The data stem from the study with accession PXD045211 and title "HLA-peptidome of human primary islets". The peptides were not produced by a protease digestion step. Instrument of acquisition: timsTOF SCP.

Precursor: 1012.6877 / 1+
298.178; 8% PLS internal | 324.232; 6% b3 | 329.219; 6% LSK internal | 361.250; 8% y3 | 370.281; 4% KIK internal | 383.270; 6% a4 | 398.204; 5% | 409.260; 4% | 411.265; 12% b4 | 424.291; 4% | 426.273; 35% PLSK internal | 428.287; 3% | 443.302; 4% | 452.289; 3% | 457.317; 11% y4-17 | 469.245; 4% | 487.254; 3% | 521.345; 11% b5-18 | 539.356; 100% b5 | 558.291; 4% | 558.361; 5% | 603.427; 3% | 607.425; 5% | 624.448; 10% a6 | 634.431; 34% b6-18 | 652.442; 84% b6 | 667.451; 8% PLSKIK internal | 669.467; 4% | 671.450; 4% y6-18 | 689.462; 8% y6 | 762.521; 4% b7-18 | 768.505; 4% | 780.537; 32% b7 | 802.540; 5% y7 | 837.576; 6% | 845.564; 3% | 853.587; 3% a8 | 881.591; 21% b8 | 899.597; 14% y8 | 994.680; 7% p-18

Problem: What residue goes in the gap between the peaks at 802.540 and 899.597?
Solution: For a gap of 97.057, the match is proline (P), with residue mass 97.053.

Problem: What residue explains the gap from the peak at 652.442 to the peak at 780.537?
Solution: Gap: 128.095 | Match: lysine (K) | Residue mass: 128.095

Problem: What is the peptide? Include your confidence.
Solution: IPLSKIKTL [99%]

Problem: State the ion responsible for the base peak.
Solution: You are looking at b5 at m/z 539.356, which corresponds to the first 5 residues (IPLSK), charge 1+.